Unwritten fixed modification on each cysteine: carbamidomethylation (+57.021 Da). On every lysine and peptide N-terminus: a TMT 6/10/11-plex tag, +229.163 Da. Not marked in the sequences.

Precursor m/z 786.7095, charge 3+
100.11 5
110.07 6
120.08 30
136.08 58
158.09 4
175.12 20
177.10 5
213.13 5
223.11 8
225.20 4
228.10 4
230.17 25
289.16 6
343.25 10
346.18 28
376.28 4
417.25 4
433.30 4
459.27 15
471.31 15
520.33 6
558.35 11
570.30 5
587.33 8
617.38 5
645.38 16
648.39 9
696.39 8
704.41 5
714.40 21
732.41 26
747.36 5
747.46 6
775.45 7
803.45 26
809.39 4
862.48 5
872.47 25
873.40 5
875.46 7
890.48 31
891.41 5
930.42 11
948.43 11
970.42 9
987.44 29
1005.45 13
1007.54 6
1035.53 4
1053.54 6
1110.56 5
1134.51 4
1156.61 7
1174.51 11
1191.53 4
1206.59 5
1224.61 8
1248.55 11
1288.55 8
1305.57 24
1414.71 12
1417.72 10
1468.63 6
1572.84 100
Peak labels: -
Top hit: unknown

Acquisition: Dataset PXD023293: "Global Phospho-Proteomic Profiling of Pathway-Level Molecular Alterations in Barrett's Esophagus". Species of origin: Homo sapiens. Sample conditions: material: esophageal biopsy; multiplexed: Barrett's esophagus, paired adjacent normal and non-Barrett's control biopsies. Digest: trypsin. Instrument: Q Exactive HF-X. The peak lists were processed by MaxQuant, which moves fragments of known charge to their 1+ m/z.